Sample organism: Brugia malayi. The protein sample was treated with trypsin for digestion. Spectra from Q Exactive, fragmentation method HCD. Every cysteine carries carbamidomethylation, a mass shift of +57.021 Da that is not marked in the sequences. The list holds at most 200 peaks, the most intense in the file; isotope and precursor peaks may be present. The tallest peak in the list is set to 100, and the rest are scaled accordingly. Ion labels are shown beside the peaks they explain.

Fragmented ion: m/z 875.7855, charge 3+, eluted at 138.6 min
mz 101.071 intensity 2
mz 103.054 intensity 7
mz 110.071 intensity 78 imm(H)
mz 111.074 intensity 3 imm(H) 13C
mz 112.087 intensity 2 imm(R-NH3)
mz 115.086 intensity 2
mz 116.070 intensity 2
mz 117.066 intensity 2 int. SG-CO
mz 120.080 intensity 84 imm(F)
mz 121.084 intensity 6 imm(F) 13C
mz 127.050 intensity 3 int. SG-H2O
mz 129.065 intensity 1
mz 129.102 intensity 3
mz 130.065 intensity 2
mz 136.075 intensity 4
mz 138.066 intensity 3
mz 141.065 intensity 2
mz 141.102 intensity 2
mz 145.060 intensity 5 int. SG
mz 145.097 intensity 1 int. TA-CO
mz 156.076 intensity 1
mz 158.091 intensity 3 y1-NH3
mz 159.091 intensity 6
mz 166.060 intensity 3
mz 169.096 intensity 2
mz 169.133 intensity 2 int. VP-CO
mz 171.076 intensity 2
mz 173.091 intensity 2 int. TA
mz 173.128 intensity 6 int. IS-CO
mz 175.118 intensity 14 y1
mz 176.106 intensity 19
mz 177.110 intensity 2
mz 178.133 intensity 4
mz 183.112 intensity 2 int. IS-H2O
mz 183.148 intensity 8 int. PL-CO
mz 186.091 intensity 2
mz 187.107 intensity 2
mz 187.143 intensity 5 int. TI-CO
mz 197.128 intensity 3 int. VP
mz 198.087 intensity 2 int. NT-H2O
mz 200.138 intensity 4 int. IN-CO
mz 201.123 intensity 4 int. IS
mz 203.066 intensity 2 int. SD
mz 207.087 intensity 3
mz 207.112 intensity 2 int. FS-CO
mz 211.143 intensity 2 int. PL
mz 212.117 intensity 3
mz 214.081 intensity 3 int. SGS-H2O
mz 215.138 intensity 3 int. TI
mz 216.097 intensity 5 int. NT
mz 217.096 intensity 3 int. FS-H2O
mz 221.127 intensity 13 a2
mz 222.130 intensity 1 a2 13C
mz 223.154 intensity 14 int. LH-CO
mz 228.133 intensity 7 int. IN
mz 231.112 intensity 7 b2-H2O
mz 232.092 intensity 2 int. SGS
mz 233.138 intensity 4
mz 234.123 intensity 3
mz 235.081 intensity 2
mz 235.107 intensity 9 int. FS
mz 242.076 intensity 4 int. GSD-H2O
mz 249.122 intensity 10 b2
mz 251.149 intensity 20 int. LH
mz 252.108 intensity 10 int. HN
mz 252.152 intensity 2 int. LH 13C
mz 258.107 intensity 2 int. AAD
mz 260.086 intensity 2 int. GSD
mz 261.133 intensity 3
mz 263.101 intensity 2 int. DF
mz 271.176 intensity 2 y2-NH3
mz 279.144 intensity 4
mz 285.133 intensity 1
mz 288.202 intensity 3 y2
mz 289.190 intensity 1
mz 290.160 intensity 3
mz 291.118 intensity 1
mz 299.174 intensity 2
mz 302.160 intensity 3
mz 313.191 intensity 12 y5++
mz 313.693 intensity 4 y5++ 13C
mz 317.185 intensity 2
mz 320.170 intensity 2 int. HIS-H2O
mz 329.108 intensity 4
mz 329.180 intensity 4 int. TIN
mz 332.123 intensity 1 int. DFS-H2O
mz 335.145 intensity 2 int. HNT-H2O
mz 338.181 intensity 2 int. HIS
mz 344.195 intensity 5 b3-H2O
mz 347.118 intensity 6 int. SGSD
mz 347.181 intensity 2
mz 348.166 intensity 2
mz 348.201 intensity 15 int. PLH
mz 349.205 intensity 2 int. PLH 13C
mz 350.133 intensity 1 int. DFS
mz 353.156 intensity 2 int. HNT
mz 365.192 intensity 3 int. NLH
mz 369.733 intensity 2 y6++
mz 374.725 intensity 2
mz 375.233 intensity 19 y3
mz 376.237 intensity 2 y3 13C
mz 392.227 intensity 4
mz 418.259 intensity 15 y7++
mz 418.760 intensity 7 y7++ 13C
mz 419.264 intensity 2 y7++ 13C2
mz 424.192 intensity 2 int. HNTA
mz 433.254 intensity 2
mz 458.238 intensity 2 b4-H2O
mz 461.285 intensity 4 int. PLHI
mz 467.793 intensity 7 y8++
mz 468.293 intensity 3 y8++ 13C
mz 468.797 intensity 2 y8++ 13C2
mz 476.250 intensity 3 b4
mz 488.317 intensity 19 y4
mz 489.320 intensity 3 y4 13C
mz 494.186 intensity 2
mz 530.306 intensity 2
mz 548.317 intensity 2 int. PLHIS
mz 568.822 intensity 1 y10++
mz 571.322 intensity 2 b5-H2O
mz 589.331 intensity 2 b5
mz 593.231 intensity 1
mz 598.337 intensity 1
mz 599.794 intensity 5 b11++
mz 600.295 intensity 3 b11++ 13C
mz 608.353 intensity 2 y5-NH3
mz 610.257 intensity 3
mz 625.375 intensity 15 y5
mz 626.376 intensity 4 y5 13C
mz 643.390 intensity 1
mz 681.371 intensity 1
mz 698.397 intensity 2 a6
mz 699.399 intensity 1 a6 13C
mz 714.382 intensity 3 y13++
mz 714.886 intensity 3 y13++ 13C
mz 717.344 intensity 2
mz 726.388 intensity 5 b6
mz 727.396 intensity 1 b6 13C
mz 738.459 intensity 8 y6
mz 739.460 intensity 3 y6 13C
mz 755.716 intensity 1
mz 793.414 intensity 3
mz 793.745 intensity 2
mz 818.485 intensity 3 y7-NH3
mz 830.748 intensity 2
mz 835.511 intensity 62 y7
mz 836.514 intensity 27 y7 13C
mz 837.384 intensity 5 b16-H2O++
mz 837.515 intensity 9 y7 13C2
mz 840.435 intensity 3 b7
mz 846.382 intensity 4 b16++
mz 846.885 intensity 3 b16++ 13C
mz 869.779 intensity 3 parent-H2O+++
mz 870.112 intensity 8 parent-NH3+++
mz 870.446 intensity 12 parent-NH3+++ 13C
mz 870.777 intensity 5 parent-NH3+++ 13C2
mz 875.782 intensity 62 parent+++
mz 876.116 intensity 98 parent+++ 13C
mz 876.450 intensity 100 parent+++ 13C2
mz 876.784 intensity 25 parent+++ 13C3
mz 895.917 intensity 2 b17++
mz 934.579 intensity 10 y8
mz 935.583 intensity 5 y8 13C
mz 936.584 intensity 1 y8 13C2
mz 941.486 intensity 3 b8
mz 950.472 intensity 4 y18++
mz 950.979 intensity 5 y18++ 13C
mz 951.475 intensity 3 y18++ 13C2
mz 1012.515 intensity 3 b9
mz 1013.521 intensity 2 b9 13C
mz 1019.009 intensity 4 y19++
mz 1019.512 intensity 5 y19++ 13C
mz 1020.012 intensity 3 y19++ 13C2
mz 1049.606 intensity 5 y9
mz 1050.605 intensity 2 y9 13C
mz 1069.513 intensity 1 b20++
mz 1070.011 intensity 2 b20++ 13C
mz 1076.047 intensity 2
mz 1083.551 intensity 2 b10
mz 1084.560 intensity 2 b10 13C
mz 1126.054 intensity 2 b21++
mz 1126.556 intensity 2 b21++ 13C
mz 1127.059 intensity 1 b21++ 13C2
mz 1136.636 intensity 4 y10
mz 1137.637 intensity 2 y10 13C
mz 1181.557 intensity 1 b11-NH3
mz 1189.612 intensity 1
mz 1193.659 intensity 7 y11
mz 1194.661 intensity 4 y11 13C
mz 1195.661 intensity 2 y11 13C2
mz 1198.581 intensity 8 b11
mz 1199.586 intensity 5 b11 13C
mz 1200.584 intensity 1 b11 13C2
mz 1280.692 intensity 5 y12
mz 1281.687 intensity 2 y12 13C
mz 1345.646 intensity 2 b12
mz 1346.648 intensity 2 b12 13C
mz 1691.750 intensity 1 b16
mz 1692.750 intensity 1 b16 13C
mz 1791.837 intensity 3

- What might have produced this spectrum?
  * FTINLHNTAADFSGSDVPLHISIR (confidence 0.99)

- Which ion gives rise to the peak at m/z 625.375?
  The annotation at m/z 625.375 is y5, which stands for the last 5 residues (HISIR), charge 1+.